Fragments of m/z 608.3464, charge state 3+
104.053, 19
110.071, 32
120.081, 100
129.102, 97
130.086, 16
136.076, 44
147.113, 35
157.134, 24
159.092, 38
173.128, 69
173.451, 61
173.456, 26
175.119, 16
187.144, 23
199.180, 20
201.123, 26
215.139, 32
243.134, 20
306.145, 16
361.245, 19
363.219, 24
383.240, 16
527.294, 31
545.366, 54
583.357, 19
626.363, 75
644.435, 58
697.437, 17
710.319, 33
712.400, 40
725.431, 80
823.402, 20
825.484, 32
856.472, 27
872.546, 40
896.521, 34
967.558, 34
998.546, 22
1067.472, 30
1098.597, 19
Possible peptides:
* RAGIEVVMAALESLHVK	99%
Elemental formula: C80H139N23O23S; Theoretical neutral mass: 1822.0135 Da; Bond coverage: 10 of 16; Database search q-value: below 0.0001; Protein match: YajL-like protein (SMUL_0809, A0AA86ALP7); Position in protein: 27-43; Species: Sulfurospirillum multivorans; Neutral mass: 1822.017 Da; Residues the ladder does not order: R1-E5, S13-L14, H15-V16
Interpreted peaks: 147.11 -> y1 | 383.24 -> y3 | 583.36 -> y5 | 712.40 -> y6 | 825.48 -> y7 | 896.52 -> y8 | 967.56 -> y9 | 1098.60 -> y10 | 527.29 -> b5 | 626.36 -> b6 | 725.43 -> b7 | 363.22 -> b7(2+) | 856.47 -> b8 | 998.55 -> b10 | 129.10 -> y1-H2O | 130.09 -> y1-NH3 | 697.44 -> a7 | 104.05 -> imm. M | 110.07 -> imm. H

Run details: Species listed for the study: Sulfurospirillum multivorans and Sulfurospirillum cavolei NBRC 109482. The sample: material: cells; extract: crude extract, short SDS gel cleanup. The sample was digested using trypsin. Run on Orbitrap Fusion, fragmented with HCD.